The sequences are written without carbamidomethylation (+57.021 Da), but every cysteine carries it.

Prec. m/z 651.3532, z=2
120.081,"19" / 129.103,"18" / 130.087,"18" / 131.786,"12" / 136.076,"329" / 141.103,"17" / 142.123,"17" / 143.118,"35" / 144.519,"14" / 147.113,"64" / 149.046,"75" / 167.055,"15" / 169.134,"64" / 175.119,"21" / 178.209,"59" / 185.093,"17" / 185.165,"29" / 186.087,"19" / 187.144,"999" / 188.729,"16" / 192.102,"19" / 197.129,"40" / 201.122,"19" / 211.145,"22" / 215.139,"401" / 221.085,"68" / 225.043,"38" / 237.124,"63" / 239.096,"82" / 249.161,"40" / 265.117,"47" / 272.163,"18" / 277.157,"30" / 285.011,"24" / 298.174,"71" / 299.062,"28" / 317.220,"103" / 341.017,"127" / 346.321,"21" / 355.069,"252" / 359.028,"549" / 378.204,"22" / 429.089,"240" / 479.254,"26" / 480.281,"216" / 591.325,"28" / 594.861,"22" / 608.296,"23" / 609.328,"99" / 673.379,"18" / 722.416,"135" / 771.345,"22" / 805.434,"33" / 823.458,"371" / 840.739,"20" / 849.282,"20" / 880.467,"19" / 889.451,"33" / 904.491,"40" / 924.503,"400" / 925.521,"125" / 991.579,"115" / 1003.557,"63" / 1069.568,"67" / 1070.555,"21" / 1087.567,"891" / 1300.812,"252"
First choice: TLYTTLEYGLK
Assignment confidence: almost certain, 99%
Competing matches: nothing close
Modified residues: none | Formula: C61H96N12O19 | Monoisotopic mass: 1300.6915 Da | Mass error: +0.3 ppm | Share of listed intensity explained: 62% | Protein match: Valine--tRNA ligase (LOC113491923, A0A7E5V9I1) | Precursor neutral mass: 1300.692 Da | Residues the ladder does not order: T1-L2, G9-L10
Fragment matches:
147.113	y(1) +K
317.220	y(3) +GL
480.281	y(4) +Y
609.328	y(5) +E
722.416	y(6) +L
823.458	y(7) +T
924.503	y(8) +T
1087.567	y(9) +Y
215.139	b(2) +TL
378.204	b(3) +Y
479.254	b(4) +T
129.103	y(1)-H2O
130.087	y(1)-NH3
591.325	y(5)-H2O
805.434	y(7)-H2O
1069.568	y(9)-H2O
1070.555	y(9)-NH3
197.129	b(2)-H2O
187.144	a(2)
237.124	int(YT-CO)
249.161	int(LY-CO)
265.117	int(YT)
277.157	int(LY)
136.076	immonium Y

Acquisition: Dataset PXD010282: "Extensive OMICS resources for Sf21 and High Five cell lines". Species listed for the study: Spodoptera frugiperda and Trichoplusia ni. Recorded for this sample: strain: High Five; material: cells; extract: tryptic peptides, high pH reversed-phase prefractionated; method: MaxQuant Andromeda peak list, HCD FTMS. The proteins were cleaved with trypsin. Note that fragments of known charge are reported as if singly charged.